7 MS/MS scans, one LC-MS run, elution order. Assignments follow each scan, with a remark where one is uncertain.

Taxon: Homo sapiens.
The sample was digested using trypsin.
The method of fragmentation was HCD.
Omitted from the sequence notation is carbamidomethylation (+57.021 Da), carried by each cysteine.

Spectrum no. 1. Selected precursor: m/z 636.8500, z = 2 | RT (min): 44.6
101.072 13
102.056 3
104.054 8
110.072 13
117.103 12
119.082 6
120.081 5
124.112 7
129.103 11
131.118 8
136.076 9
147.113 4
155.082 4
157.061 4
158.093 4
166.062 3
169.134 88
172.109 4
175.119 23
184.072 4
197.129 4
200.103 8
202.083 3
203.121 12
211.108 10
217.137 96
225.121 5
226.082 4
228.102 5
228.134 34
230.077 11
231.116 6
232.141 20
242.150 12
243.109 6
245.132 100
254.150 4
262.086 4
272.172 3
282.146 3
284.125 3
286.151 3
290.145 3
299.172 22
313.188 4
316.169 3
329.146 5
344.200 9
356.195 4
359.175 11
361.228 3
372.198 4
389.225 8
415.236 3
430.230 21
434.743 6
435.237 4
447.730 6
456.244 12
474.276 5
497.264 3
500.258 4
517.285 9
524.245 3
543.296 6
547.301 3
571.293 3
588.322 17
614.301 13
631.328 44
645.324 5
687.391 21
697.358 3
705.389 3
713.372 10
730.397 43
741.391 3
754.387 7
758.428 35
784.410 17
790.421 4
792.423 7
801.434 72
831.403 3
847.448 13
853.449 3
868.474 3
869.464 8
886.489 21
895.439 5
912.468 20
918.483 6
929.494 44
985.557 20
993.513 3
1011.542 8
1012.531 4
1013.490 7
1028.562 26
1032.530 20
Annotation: 101.072 imm. Q, 104.054 imm. M, 158.093 y_1-NH3, 172.109 internal QA-CO, 175.119 y_1, 200.103 internal QA, 203.121 internal MV-CO, 217.137 a_2, 228.134 internal VQ, 231.116 internal MV, 232.141 y_2, 243.109 internal NQ, 245.132 b_2, 286.151 internal QR[Deamidated], 299.172 internal VQA, 316.169 y_5²⁺, 344.200 b_3, 359.175 internal MVQ, 372.198 y_3-NH3, 389.225 y_3, 500.258 y_4-NH3, 517.285 y_4, 543.296 b_5, 614.301 y_5-NH3, 631.328 y_5, 713.372 y_6-NH3, 730.397 y_6, 784.410 y_7-NH3, 801.434 y_7, 912.468 y_8-NH3, 929.494 y_8, 1011.542 y_9-NH3, 1028.562 y_9
ID: LMVQAVNQR[Deamidated]GR - 95% / LMVQAVNQ[Deamidated]RGR - 5%
The doubt is over which residue is modified.
Modified residues: citrullination on R9 | Molecular formula: C52H93N19O16S | Monoisotopic mass: 1271.6768 Da | Error: +6.8 ppm | Protein match: Palladin (PALLD, Q8WX93) | Observed mass: 1271.685 Da | Residues whose order the peaks leave open: L1-M2

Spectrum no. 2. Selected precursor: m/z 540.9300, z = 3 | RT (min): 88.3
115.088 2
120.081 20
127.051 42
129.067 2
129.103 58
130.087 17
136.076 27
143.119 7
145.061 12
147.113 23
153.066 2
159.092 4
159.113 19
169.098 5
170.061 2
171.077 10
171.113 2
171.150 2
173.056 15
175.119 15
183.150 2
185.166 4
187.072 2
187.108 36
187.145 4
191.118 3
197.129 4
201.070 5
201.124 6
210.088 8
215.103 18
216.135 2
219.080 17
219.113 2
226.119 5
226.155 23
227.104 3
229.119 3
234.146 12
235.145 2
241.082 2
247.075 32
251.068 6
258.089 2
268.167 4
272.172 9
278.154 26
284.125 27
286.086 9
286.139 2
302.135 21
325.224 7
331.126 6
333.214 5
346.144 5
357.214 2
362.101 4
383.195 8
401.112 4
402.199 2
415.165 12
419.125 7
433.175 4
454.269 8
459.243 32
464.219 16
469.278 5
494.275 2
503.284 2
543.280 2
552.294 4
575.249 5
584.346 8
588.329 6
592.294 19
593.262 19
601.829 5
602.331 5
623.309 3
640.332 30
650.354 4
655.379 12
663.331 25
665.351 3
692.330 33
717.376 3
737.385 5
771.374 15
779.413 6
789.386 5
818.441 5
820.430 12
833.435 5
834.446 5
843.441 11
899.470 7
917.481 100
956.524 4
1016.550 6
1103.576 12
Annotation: 129.103 y_1-H2O, 130.087 y_1-NH3, 145.061 a_2, 147.113 y_1, 173.056 b_2, 278.154 y_2, 284.125 internal DVS-H2O, 286.086 b_3-H2O, 286.139 internal VEG, 302.135 internal DVS, 325.224 internal VPK, 346.144 internal MDV, 357.214 internal KVE, 362.101 internal DMD, 401.112 b_4-H2O, 402.199 y_7-NH3²⁺, 419.125 b_4, 433.175 internal MDVS, 454.269 internal PKVE, 459.243 y_8²⁺, 464.219 y_4, 552.294 y_10²⁺, 575.249 y_5-H2O, 593.262 y_5, 601.829 y_11²⁺, 602.331 y_11²⁺ iso1, 640.332 internal PKVEGE, 692.330 y_6, 820.430 y_7, 899.470 y_8-H2O, 917.481 y_8, 1016.550 y_9, 1103.576 y_10
ID: GDMDVSVPKVEGEMK - 99%
Modified residues: none | Molecular formula: C67H113N17O25S2 | Monoisotopic mass: 1619.7535 Da | Error: +9.0 ppm | Protein match: Neuroblast differentiation-associated protein AHNAK (AHNAK, Q09666) | Observed mass: 1619.768 Da | Residues whose order the peaks leave open: G1-D2, M3-D4, G12-E13

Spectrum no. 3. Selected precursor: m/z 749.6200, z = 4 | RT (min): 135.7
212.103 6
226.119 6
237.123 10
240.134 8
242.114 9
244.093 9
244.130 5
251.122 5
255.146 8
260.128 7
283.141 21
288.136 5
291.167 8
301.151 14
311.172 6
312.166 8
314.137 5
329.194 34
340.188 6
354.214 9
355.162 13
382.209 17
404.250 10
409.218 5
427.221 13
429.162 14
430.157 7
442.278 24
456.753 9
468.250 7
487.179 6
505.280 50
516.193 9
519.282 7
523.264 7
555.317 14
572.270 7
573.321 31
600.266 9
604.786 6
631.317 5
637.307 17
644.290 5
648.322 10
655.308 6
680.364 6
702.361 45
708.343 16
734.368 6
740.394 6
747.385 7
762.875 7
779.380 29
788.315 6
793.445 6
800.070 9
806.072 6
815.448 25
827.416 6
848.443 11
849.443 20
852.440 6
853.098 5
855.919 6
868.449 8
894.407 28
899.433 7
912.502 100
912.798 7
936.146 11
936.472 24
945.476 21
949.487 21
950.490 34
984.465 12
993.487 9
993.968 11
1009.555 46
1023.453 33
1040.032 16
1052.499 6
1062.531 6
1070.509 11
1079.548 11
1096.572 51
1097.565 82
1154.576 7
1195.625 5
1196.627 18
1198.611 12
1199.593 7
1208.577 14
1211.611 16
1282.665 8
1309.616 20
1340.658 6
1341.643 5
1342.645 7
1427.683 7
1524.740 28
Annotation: 255.146 y_2-NH3, 312.166 y_3-NH3, 314.137 internal PSE, 329.194 y_3, 340.188 internal PLE, 427.221 internal PTID, 429.162 internal PSED, 430.157 internal ADQD, 442.278 y_4, 456.753 y_8²⁺, 505.280 y_9²⁺, 516.193 internal PSEDS, 523.264 b_15³⁺, 555.317 internal PTIDK, 573.321 y_5, 702.361 y_6, 762.875 y_14²⁺, 788.315 b_8, 815.448 y_7, 912.502 y_8, 936.146 y_26³⁺, 936.472 y_26³⁺ iso1, 984.465 b_19-H2O²⁺, 1009.555 y_9, 1040.032 y_19²⁺, 1079.548 y_10-NH3, 1096.572 y_10, 1211.611 y_11, 1340.658 y_12, 1342.645 b_13, 1427.683 y_13, 1524.740 y_14
ID: GMADQDGLKPTIDKPSEDSPPLEMLGPR selected as M+1 - 85%
Modified residues: none | Molecular formula: C127H208N34O45S2 | Monoisotopic mass: 2993.4474 Da | Protein match: Inter-alpha-trypsin inhibitor heavy chain H1 (ITIH1, P19827) | Observed mass: 2994.451 Da (M+1 peak) | Residues whose order the peaks leave open: G1-M2, A3-L8, P10-D13, G26-R28

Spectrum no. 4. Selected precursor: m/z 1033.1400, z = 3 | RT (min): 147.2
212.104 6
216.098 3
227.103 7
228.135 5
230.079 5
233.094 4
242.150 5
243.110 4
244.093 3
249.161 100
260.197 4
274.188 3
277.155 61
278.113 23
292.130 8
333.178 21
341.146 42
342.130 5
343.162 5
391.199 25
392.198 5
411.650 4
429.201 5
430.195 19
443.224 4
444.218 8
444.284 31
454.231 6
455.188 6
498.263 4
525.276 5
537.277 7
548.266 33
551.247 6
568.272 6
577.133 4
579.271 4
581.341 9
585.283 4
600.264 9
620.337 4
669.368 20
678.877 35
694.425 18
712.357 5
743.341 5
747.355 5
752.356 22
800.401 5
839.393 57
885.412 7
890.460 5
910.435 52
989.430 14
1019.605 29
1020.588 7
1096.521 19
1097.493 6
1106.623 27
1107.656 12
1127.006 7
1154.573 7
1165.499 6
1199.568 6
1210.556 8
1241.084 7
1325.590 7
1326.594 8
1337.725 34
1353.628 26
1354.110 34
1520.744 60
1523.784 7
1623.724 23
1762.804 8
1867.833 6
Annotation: 212.104 internal NP, 216.098 internal SQ, 227.103 internal PE, 243.110 internal AGN, 249.161 a_2, 277.155 b_2, 278.113 internal YN, 292.130 internal SGF, 333.178 y_3, 341.146 internal NPE, 342.130 internal PEN[Deamidated], 391.199 b_3, 443.224 y_4-H2O, 548.266 y_5, 600.264 b_5-NH3, 752.356 y_7, 839.393 y_8, 910.435 y_9, 1096.521 y_10, 1127.006 y_22²⁺, 1210.556 y_11, 1354.110 y_26²⁺, 1623.724 y_17
ID: LYNPEN[Deamidated]IYLSEHGGGAGNNWASGFSQGEK - 70% / LYNPENIYLSEHGGGAGN[Deamidated]NWASGFSQGEK - 10% / LYNPENIYLSEHGGGAGNNWASGFSQGEK selected as M+1 - 5%
Observed mass: 3096.398 Da

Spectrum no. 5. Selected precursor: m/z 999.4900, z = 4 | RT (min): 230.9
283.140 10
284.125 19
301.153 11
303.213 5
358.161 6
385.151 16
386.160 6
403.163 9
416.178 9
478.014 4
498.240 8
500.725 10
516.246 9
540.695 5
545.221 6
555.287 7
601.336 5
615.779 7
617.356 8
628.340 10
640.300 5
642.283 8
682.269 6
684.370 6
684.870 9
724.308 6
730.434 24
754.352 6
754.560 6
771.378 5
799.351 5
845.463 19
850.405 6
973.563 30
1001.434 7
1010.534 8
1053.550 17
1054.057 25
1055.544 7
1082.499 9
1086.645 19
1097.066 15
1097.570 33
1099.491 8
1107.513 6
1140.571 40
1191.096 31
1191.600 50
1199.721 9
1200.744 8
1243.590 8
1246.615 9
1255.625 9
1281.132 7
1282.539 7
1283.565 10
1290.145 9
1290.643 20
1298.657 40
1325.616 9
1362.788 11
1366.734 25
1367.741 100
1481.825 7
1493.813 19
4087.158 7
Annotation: 283.140 b_3-H2O, 284.125 b_3-NH3, 301.153 b_3, 303.213 y_2, 358.161 internal DEL, 416.178 b_4, 545.221 b_5, 617.356 y_4, 640.300 b_6-H2O, 730.434 y_5, 845.463 y_6, 973.563 y_7, 1053.550 y_16²⁺, 1054.057 y_16²⁺ iso1, 1086.645 y_8, 1097.066 y_17²⁺, 1097.570 y_17²⁺ iso1, 1099.491 b_10, 1140.571 y_18²⁺, 1191.096 y_19²⁺, 1191.600 y_19²⁺ iso1, 1199.721 y_9, 1246.615 y_20-NH3²⁺, 1282.539 b_12-NH3, 1290.145 y_21-NH3²⁺, 1290.643 y_21-NH3²⁺ iso1, 1298.657 y_21²⁺, 1362.788 y_10, 1493.813 y_11
ID: NSVDELNNNVEAVSQTSSSSFQYMYLLKDLWQKR selected as M+1 - 80%
Observed mass: 3993.931 Da (M+1 peak)

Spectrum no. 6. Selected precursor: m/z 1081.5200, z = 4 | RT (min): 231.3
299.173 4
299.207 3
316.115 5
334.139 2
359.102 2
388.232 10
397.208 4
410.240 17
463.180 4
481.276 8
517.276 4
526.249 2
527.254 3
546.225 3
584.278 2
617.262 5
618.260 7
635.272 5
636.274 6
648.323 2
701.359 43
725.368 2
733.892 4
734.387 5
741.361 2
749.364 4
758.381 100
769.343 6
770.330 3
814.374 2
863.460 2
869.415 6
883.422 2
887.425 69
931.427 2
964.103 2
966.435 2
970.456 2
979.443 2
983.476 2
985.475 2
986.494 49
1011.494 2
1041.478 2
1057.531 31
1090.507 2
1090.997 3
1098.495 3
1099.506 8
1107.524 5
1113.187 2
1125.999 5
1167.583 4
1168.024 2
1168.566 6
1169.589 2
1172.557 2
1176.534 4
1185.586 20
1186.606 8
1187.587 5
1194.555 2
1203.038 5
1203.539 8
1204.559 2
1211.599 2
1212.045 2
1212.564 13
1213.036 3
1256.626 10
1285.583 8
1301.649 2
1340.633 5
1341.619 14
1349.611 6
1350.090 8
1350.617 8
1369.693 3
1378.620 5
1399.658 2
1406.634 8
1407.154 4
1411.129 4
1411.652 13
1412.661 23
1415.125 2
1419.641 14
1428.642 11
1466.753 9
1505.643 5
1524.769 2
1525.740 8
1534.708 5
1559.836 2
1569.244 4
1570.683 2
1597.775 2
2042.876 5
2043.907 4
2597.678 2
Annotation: 299.173 internal QAV, 388.232 y_3, 410.240 internal PLAQ, 481.276 internal PLAQA, 517.276 y_4, 701.359 y_6, 725.368 y_14-NH3²⁺, 733.892 y_14²⁺, 734.387 y_14²⁺ iso1, 741.361 y_7-NH3, 758.381 y_7, 869.415 y_8-H2O, 887.425 y_8, 986.494 y_9, 1057.531 y_10, 1125.999 b_19²⁺, 1167.583 y_11-H2O, 1168.024 b_20-NH3²⁺, 1168.566 y_11-NH3, 1176.534 b_20²⁺, 1185.586 y_11, 1203.038 b_21-H2O²⁺, 1203.539 b_21-NH3²⁺, 1212.045 b_21²⁺, 1256.626 y_12, 1285.583 b_22²⁺, 1349.611 b_23²⁺, 1419.641 b_25-H2O²⁺, 1428.642 b_25²⁺, 1466.753 y_14, 1505.643 b_13, 1569.244 b_28²⁺
ID: EMQENDASMRDVVFNYLHATAFQGTPLAQAVEGPSENVR selected as M+1 - 90%
Modified residues: none | Molecular formula: C185H285N53O63S2 | Monoisotopic mass: 4321.0168 Da | Protein match: Cytochrome b-c1 complex subunit 1, mitochondrial (UQCRC1, P31930) | Observed mass: 4322.051 Da (M+1 peak) | Residues whose order the peaks leave open: E1-V13, F14-A19, G24-T25, P26-L27, P34-S35, N37-R39

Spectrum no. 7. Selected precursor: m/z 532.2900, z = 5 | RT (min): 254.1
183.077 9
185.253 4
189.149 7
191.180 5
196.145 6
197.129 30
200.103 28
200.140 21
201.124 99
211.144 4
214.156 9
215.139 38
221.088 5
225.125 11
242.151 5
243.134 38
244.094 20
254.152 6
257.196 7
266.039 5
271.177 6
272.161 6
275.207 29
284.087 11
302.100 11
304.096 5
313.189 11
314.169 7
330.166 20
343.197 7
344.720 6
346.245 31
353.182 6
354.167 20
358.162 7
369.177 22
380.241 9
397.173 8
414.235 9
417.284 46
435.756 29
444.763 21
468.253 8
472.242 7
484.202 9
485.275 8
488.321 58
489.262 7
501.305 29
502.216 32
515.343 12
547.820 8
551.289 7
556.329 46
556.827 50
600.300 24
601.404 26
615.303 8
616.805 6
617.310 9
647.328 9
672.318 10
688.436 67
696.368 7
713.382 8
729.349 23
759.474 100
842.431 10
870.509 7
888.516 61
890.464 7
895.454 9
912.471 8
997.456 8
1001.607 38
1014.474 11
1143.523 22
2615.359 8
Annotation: 200.103 internal AQ, 200.140 internal AK, 201.124 b_2, 214.156 internal QI-CO, 215.139 internal LE-CO, 225.125 internal LE-H2O, 242.151 internal QI, 243.134 internal LE, 244.094 internal DQ, 254.152 internal ASL-H2O, 257.196 y_2-H2O, 271.177 internal AAK, 272.161 internal ASL, 275.207 y_2, 284.087 internal EGD-H2O, 302.100 internal EGD, 313.189 internal QIA, 314.169 internal LEA, 330.166 b_3, 343.197 internal ASLA, 344.720 y_7²⁺, 346.245 y_3, 358.162 internal DLE, 369.177 b_4-H2O, 380.241 y_8²⁺, 417.284 y_4, 435.756 y_9-H2O²⁺, 444.763 y_9²⁺, 472.242 internal DLKD, 484.202 b_5-H2O, 485.275 internal LKDQ, 488.321 y_5, 501.305 y_10²⁺, 502.216 b_5, 556.329 y_11-H2O²⁺, 556.827 y_11-H2O²⁺ iso1, 601.404 y_6, 615.303 b_6, 672.318 b_12²⁺, 688.436 y_7, 759.474 y_8, 870.509 y_9-H2O, 888.516 y_9, 1001.607 y_10
ID: SLEGDLEDLKDQIAQLEASLAAAKK selected as M+1 - 90%
Modified residues: none | Molecular formula: C114H194N30O42 | Monoisotopic mass: 2655.3967 Da | Protein match: Lamin-B1 (LMNB1, P20700) | Observed mass: 2656.414 Da (M+1 peak) | Residues whose order the peaks leave open: S1-L2, G4-D5, E7-Q12, I13-Q15